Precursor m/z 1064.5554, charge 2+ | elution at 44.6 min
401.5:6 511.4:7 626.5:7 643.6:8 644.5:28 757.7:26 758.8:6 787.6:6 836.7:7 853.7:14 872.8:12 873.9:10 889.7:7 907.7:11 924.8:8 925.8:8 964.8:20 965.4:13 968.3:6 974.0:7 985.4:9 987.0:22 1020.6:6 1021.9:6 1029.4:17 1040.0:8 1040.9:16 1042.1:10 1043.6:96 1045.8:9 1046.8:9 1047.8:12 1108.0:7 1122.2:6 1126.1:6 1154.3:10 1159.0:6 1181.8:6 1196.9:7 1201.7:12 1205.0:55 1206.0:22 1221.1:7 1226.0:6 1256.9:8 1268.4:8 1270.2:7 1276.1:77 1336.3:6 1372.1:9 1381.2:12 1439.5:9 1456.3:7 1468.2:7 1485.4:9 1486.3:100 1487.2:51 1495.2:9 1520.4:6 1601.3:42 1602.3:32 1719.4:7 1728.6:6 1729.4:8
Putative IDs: {"SLGNGVDPIAFANDLGADILR": "near certain"}
Mods: none; Precursor mass error: +0.1 ppm; Intensity explained: 52%; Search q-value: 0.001; Protein match: Isoleucine--tRNA ligase (ileS, Q6MT28); Location: 599-619; Residues whose order the peaks leave open: S1-L2, G3-D7, P8-I9, F11-A12, G16-R21
Fragment ions: 644.5 [y6]; 757.7 [y7]; 872.8 [y8]; 987.0 [y9]; 1205.0 [y11]; 1276.1 [y12]; 1486.3 [y14]; 964.8 [y19²⁺]; 643.6 [b7]; 853.7 [b9]; 924.8 [b10]; 1256.9 [b13]; 1040.0 [y10-H2O]; 1040.9 [y10-NH3]; 511.4 [b6-NH3]; 626.5 [b7-NH3]; 836.7 [b9-NH3]; 907.7 [b10-NH3]; 1126.1 [b12-NH3]; 1372.1 [b14 or y13-NH3]; 758.8 [y7 13C]; 1206.0 [y11 13C]; 1487.2 [y14 13C]

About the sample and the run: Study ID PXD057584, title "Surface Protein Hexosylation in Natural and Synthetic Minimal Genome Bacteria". The study covers Mycoplasmoides genitalium G37 and Mycoplasma mycoides subsp. capri str. GM12. The sample: strain: JCVI-Syn3A; material: membrane-enriched cell fraction; genotype: synthetic minimal genome; medium: SP4 medium with 3 mg/mL maltose; time: stationary phase; extract: trypsin/Lys-C digest, C18 cleanup. The sample was digested using trypsin. Instrument of acquisition: LTQ Orbitrap Velos Pro. Expect fragment mass errors of up to 0.5 m/z.